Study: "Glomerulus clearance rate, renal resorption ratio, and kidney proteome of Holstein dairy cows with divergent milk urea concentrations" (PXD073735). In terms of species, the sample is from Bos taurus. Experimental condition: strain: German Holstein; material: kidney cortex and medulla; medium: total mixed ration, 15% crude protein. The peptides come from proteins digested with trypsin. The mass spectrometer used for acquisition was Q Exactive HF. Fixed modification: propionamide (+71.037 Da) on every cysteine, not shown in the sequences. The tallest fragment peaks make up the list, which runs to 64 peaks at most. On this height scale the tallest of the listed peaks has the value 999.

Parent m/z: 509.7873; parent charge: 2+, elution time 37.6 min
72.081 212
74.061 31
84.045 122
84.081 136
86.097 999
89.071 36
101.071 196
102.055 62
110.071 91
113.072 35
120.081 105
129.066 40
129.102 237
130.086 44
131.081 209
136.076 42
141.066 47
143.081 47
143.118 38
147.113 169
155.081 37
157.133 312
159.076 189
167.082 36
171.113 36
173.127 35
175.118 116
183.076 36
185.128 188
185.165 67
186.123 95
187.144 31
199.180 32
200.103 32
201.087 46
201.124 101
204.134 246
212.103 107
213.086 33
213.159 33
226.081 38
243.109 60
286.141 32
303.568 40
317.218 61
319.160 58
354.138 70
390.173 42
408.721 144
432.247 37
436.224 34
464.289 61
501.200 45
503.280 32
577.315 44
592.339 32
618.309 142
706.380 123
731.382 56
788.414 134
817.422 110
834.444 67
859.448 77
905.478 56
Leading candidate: LAQNQFIGK (0.99)
Elemental formula: C46H75N13O13
Explained intensity: 57%
Bonds covered: 8 of 8
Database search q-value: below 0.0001
Protein: Threonine synthase like 1 (THNSL1, A0AAA9T2U9)
Protein positions: 737-745
Taxon: Bos taurus
Fragment annotation:
72.081 212 ?
74.061 31 ?
84.045 122 immonium Q-NH3
84.081 136 immonium K-NH3
86.097 999 immonium L/I
89.071 36 ?
101.071 196 immonium Q
102.055 62 ?
110.071 91 ?
113.072 35 ?
120.081 105 immonium F
129.066 40 ?
129.102 237 y(1)-H2O
130.086 44 y(1)-NH3
131.081 209 ?
136.076 42 ?
141.066 47 ?
143.081 47 ?
143.118 38 internal-IG-CO
147.113 169 y(1)
155.081 37 ?
157.133 312 a(2)
159.076 189 ?
167.082 36 ?
171.113 36 internal-IG
173.127 35 ?
175.118 116 ?
183.076 36 ?
185.128 188 b(2)
185.165 67 ?
186.123 95 y(2)-H2O
187.144 31 ?
199.180 32 ?
200.103 32 internal-AQ
201.087 46 ?
201.124 101 ?
204.134 246 y(2)
212.103 107 ?
213.086 33 ?
213.159 33 ?
226.081 38 ?
243.109 60 internal-QN
286.141 32 ?
303.568 40 ?
317.218 61 y(3)
319.160 58 ?
354.138 70 ?
390.173 42 internal-NQF
408.721 144 ?
432.247 37 ?
436.224 34 ?
464.289 61 y(4)
501.200 45 ?
503.280 32 ?
577.315 44 ?
592.339 32 y(5)
618.309 142 ?
706.380 123 y(6)
731.382 56 ?
788.414 134 ?
817.422 110 y(7)-NH3
834.444 67 y(7)
859.448 77 ?
905.478 56 y(8)